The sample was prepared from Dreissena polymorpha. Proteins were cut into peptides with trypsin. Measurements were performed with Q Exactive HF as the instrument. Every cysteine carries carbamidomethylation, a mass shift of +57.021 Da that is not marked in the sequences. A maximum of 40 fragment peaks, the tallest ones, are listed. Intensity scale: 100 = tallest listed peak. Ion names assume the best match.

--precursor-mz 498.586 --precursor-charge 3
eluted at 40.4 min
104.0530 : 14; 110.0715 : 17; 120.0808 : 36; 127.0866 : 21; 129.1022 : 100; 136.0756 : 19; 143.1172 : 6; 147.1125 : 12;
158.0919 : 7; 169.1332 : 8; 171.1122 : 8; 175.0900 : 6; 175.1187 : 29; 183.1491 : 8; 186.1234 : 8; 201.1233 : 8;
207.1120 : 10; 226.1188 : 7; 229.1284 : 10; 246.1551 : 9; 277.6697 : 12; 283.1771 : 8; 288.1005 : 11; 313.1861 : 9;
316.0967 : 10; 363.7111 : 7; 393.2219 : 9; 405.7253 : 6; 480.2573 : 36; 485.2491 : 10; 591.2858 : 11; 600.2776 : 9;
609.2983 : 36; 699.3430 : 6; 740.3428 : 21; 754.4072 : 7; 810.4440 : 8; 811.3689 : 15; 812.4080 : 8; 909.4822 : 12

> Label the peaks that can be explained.
175.1187 = y1+ +R, 246.1551 = y2+ +A, 393.2219 = y3+ +F, 480.2573 = y4+ +S, 609.2983 = y5+ +E, 740.3428 = y6+ +M, 811.3689 = y7+ +A, 754.4072 = b8+, 158.0919 = y1-NH3+, 229.1284 = y2-NH3+, 591.2858 = y5-H2O+, 171.1122 = a2+, 186.1234 = GK internal, 283.1771 = PGK internal, 104.0530 = M immonium, 120.0808 = F immonium

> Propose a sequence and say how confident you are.
TPGKEAVAMESFAR
Estimated probability: 0.99
Lower-ranked matches: none in contention

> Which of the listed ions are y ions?
y1, y2, y3, y4, y5, y6 and y7.

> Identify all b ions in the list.
b8.